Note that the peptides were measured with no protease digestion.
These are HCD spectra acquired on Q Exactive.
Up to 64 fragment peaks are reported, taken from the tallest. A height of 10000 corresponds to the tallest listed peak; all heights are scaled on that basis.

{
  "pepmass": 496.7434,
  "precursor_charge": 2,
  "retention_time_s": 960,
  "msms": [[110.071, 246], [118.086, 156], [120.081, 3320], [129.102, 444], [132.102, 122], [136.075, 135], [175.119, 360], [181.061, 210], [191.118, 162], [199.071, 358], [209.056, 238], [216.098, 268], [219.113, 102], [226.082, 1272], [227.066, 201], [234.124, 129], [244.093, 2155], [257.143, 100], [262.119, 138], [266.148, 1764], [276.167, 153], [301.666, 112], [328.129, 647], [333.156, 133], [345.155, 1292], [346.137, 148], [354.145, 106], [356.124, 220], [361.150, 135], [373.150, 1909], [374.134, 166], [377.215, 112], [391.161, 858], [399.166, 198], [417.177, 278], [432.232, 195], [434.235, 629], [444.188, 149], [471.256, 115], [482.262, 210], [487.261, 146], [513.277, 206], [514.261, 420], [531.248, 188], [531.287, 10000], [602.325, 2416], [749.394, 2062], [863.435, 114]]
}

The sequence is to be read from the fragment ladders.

The precursor is at m/z 496.7434, its charge is 2+, and its neutral mass is 991.472 Da.

In the y series, reading runs from the C-terminus and begins at water plus a proton (19.018):
y1 175.119: +156.101 = R
y2 276.167: +101.048 = T
y3 377.215: +101.048 = T
y4 434.235: +57.020 = G
y5 531.287: +97.052 = P
y6 602.325: +71.038 = A
y7 749.394: +147.069 = F
y8 863.435: +114.041 = N
How far from the last y ion to MH+? 129.04 = E

The b-ion series, read from the N-terminus, with a start of 1.007 (one proton):
b2 244.093: +243.086 = a gap (could be D + Q, or E + N, or G + W, in either order)
b3 391.161: +147.068 = F

Spectrum assigned to ENFAPGTTR (calc. 991.472 Da).

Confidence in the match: confident
Peaks accounted for: {"175.12": "y1", "276.17": "y2", "377.22": "y3", "434.24": "y4", "531.29": "y5", "266.15": "y5++", "602.33": "y6", "301.67": "y6++", "749.39": "y7", "863.44": "y8", "244.09": "b2", "391.16": "b3", "513.28": "y5-H2O", "514.26": "y5-NH3", "257.14": "y5-H2O++", "226.08": "b2-H2O", "227.07": "b2-NH3", "373.15": "b3-H2O", "374.13": "b3-NH3", "444.19": "b4-H2O", "216.10": "a2", "191.12": "int FA-CO", "219.11": "int FA", "234.12": "int NF-CO", "262.12": "int NF", "333.16": "int NFA", "120.08": "immonium F"}